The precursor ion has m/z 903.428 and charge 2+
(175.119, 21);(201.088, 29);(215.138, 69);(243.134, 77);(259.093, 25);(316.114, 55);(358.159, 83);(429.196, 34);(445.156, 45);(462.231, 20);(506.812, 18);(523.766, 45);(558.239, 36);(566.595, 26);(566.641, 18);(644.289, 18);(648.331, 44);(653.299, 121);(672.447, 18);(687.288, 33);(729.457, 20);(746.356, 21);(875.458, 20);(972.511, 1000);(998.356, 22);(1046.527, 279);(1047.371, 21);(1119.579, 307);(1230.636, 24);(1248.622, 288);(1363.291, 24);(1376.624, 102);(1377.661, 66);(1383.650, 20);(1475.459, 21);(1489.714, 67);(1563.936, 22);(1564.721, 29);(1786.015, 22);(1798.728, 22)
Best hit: IEDAEEFPNLSVASER
ID confidence: confident, 99%
Monoisotopic mass: 1804.8479 Da
Explained intensity: 70%
Backbone bonds with an ion: 10 of 15
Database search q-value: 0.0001
From protein: Selenocysteine insertion sequence-binding protein 2 (Secisbp2, Q3U1C4)
Residues: 403-418
Precursor neutral mass: 1804.841 Da
Residues whose order the peaks leave open: I1-E2, N9-L10, S11-V12, A13-E15
Annotation: 175.119 = y1, 462.231 = y4, 648.331 = y6, 875.458 = y8, 972.511 = y9, 1119.579 = y10, 1248.622 = y11, 1377.661 = y12, 243.134 = b2, 358.159 = b3, 429.196 = b4, 558.239 = b5, 687.288 = b6, 215.138 = a2, 201.088 = int(AE), 259.093 = int(EE), 316.114 = int(EDA), 445.156 = int(EDAE)

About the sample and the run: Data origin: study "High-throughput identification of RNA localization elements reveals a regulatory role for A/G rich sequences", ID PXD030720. The sample was taken from Mus musculus. Recorded for this sample: material: RNA pull-down eluate from differentiated neuronal cell lysate; extract: desthiobiotinylated RNA affinity purification. Peptides were produced with trypsin as the protease. Acquisition was done on Q Exactive HF. These are deconvoluted peaks, so an ion of higher charge, the precursor included, can appear at its 1+ m/z.